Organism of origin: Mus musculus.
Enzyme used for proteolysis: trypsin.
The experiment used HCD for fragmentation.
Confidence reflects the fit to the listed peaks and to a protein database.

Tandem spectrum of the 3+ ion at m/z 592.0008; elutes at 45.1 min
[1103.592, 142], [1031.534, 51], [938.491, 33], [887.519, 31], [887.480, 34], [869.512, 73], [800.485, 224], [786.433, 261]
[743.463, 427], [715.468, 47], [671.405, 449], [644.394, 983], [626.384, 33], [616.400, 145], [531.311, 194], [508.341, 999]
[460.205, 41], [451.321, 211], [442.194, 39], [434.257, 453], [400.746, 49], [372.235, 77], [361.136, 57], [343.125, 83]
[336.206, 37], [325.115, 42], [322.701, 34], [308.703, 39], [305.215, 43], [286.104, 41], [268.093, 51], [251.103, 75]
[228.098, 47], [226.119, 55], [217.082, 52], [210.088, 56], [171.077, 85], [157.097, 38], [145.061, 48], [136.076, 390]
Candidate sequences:
- (tmtpro)-EPIVGSTDYGK(tmtpro), 99%
Formula: C67[13C]14H130N14[15N]4O25 | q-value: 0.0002 | Source protein: Spectrin alpha chain, non-erythrocytic 1 (Sptan1, P16546) | Measured neutral mass: 1772.981 Da
Ions assigned:
ion	m/z
immonium Y	136.08
int(GS)	145.06
int(VG)	157.10
int(TD)	217.08
tag ion	305.22
y3^2	336.21
int(GSTD)	361.14
b1	434.26
y1	451.32
y2	508.34
b2	531.31
a3	616.40
b3-H2O	626.38
b3	644.39
y3	671.41
a4	715.47
b4	743.46
y4	786.43
b5	800.49
b6-H2O	869.51
y5	887.48
b6	887.52
y7	1031.53
b8	1103.59